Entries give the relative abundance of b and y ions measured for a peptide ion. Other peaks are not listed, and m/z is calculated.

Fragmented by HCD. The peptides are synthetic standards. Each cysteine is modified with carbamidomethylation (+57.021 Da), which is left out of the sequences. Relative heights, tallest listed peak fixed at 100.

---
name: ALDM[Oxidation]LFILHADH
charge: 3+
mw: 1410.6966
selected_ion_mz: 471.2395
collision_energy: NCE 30
mz_values: [156.077, 185.128, 240.104, 271.104, 300.155, 342.141, 353.188, 426.722, 479.200, 483.264, 556.781, 592.284, 614.295, 705.368, 852.436, 965.520]
intensity_values: [48, 66, 19, 32, 20, 63, 15, 24, 84, 30, 25, 100, 50, 76, 96, 51]
ion: ["y1", "b2", "y4 2+", "y2", "b3", "y3", "y6 2+", "y7 2+", "y4", "y8 2+", "y9 2+", "y5", "y10 2+", "y6", "y7", "y8"]

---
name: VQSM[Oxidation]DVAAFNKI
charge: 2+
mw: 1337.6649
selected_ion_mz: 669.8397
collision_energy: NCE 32
mz_values: [228.134, 260.197, 315.166, 374.240, 462.202, 521.308, 577.229, 592.345, 620.306, 663.382, 676.297, 762.451, 818.371, 877.478, 1024.513, 1111.545]
intensity_values: [100, 40, 16, 35, 4, 42, 12, 43, 6, 64, 4, 21, 6, 31, 12, 98]
ion: ["b2", "y2", "b3", "y3", "b4", "y4", "b5", "y5", "y11 2+", "y6", "b6", "y7", "b8", "y8", "y9", "y10"]

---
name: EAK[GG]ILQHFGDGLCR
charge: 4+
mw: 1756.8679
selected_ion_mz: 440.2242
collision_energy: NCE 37
mz_values: [168.078, 175.119, 201.087, 224.620, 253.131, 335.150, 361.198, 380.205, 443.225, 448.234, 481.219, 505.255, 556.309, 601.790, 620.282, 658.332, 677.304, 824.372, 961.431, 1089.489]
intensity_values: [2, 25, 2, 3, 1, 100, 2, 3, 9, 9, 13, 35, 1, 2, 5, 1, 30, 35, 11, 1]
ion: ["y2 2+", "y1", "b2", "y3 2+", "y4 2+", "y2", "b8 3+", "b9 3+", "b3", "y3", "y8 2+", "y4", "b4", "y10 2+", "y5", "y11 2+", "y6", "y7", "y8", "y9"]

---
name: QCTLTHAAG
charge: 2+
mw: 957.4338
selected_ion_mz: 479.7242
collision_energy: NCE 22
mz_values: [147.076, 218.114, 289.096, 335.680, 355.172, 371.171, 406.690, 415.695, 442.208, 456.220, 569.304, 670.352, 830.383]
intensity_values: [5, 7, 23, 16, 26, 27, 51, 5, 25, 100, 39, 81, 17]
ion: ["y2", "y3", "b2", "y7 2+", "y4", "b6 2+", "b7 2+", "y8 2+", "b8 2+", "y5", "y6", "y7", "y8"]

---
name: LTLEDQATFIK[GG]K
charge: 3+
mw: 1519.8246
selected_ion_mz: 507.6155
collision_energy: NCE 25
mz_values: [147.113, 215.139, 325.205, 375.729, 389.251, 457.266, 502.335, 532.790, 572.293, 597.312, 649.403, 653.854, 700.351, 704.378, 750.451, 771.388, 821.488, 1064.573]
intensity_values: [14, 82, 20, 22, 41, 10, 62, 10, 8, 13, 100, 85, 34, 49, 84, 31, 31, 17]
ion: ["y1", "b2", "y4 2+", "y5 2+", "y2", "b4", "y3", "y8 2+", "b5", "y9 2+", "y4", "y10 2+", "b6", "y11 2+", "y5", "b7", "y6", "y8"]

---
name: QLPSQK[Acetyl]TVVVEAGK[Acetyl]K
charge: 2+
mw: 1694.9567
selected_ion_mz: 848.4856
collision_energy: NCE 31
mz_values: [147.113, 242.150, 317.218, 339.203, 374.240, 426.235, 445.277, 574.320, 626.351, 635.872, 673.388, 679.388, 727.914, 772.456, 784.456, 871.525, 972.572, 1142.678, 1270.737, 1357.769, 1454.821]
intensity_values: [10, 12, 8, 3, 17, 2, 25, 24, 1, 4, 35, 4, 100, 38, 6, 26, 49, 29, 6, 15, 45]
ion: ["y1", "b2", "y2", "b3", "y3", "b4", "y4", "y5", "b11 2+", "y11 2+", "y6", "y12 2+", "y13 2+", "y7", "y14 2+", "y8", "y9", "y10", "y11", "y12", "y13"]

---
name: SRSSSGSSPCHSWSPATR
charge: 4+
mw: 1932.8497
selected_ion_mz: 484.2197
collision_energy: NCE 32
mz_values: [175.119, 222.632, 244.140, 266.148, 276.167, 325.149, 331.172, 347.204, 400.186, 418.204, 444.257, 471.233, 505.237, 531.289, 551.248, 562.258, 565.736, 599.775, 609.252, 643.291, 649.290, 686.807, 715.318, 717.368, 736.322, 804.400, 941.459, 993.405, 1101.489]
intensity_values: [11, 35, 4, 3, 8, 3, 5, 23, 9, 12, 100, 29, 16, 40, 21, 42, 5, 76, 9, 19, 30, 5, 6, 23, 12, 44, 27, 2, 4]
ion: ["y1", "y4 2+", "b2", "y5 2+", "y2", "b7 2+", "b3", "y3", "y10 3+", "b4", "y4", "y8 2+", "b5", "y5", "y9 2+", "b6", "b11 2+", "y10 2+", "b12 2+", "y11 2+", "b7", "y12 2+", "y13 2+", "y6", "b8", "y7", "y8", "b10", "y9"]